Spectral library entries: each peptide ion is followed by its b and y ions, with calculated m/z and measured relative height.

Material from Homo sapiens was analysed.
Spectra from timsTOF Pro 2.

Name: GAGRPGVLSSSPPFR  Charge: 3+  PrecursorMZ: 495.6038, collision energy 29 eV
419.240 71% = y3
595.331 52% = b7
603.325 65% = y5
777.389 45% = y7
795.447 100% = b9
989.541 11% = y9

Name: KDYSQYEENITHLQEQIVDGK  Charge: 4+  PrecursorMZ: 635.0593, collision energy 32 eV
319.161 34% = y3
407.193 26% = b3
418.230 25% = y4
457.698 33% = b7++
458.740 24% = y8++
494.225 41% = b4
522.219 29% = b8++
531.314 32% = y5
579.241 18% = b9++
583.812 26% = y10++
622.283 63% = b5
634.336 49% = y11++
659.372 24% = y6
690.878 50% = y12++
747.899 29% = y13++
785.346 100% = b6
788.415 31% = y7
811.378 17% = b13++
812.420 95% = y14++
876.942 26% = y15++
914.389 38% = b7
916.473 26% = y8
939.929 14% = b15++
958.473 26% = y16++
1029.557 24% = y9
1043.432 10% = b8
1157.475 13% = b9
1166.616 27% = y10
1267.664 18% = y11

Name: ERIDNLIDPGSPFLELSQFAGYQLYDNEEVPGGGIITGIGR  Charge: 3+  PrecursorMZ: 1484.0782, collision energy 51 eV
503.294 31% = y5
514.262 27% = b4
616.378 43% = y6
843.505 38% = y9
854.473 62% = b7
930.479 62% = y18++
969.500 27% = b8
997.579 61% = y11
1086.552 100% = b19++
1104.550 40% = y21++
1232.113 59% = b22++

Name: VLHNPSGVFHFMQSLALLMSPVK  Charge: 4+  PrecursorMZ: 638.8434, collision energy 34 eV
343.234 28% = y3
350.219 53% = b3
402.722 4% = b8++
430.266 41% = y4
464.262 66% = b4
544.785 43% = b10++
561.307 49% = y5
561.314 36% = b5
618.320 63% = b11++
648.346 27% = b6
674.391 100% = y6
683.840 54% = b12++
747.869 38% = b13++
787.475 33% = y7
791.385 24% = b14++
804.436 24% = b8
847.927 23% = b15++
858.512 51% = y8
883.446 45% = b16++
924.499 9% = y16++
939.988 23% = b17++
951.505 9% = b9
953.010 18% = y17++
996.526 19% = y18++
1058.628 20% = y10
1088.564 37% = b10
1235.632 31% = b11

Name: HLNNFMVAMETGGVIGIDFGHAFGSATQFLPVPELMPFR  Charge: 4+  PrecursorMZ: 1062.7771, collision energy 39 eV
419.240 52% = y3
428.710 81% = b7++
445.234 74% = y7++
464.229 100% = b8++
529.749 52% = b9++
543.294 60% = y9++
550.281 68% = y4
599.836 82% = y10++
644.794 86% = b11++
663.365 30% = y5
673.370 48% = y11++
701.816 75% = b13++
751.350 58% = b14++
757.345 36% = b6
787.924 83% = y13++
807.892 46% = b15++
836.403 70% = b16++
856.413 44% = b7
889.460 93% = y7
892.945 37% = b17++
927.451 41% = b8
988.528 26% = y8
1004.522 42% = y18++
1085.581 82% = y9
1187.534 27% = b10
1198.665 13% = y10
1230.085 37% = b23++
1302.112 52% = b25++
1345.734 34% = y11
1452.184 44% = b28++
1525.718 31% = b29++

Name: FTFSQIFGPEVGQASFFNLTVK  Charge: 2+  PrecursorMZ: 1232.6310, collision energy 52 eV
460.313 35% = y4
574.356 78% = y5
611.282 53% = b5
721.424 64% = y6
724.366 53% = b6
871.435 77% = b7
928.456 69% = b8
955.525 48% = y8
1025.509 39% = b9
1026.562 100% = y9
1154.620 23% = y10
1211.642 72% = y11
1253.620 68% = b11
1439.753 8% = y13
1536.806 45% = y14
1593.827 35% = y15

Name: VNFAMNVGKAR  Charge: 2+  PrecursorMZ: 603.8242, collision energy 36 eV
361.187 68% = b3
431.272 97% = y4
432.224 100% = b4
530.341 72% = y5
644.384 54% = y6
775.424 62% = y7
846.461 57% = y8
993.530 44% = y9
1107.573 45% = y10

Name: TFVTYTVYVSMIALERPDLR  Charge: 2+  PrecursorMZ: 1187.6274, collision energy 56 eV
288.203 52% = y2
348.192 100% = b3
500.283 54% = y4
656.384 30% = y5
713.350 52% = b6
812.419 64% = b7
1161.583 6% = b10
1300.704 21% = y11

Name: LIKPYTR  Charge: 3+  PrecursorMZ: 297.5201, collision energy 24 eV
268.645 40% = y4++
276.167 18% = y2
332.692 27% = y5++
439.230 35% = y3
536.283 100% = y4
664.378 27% = y5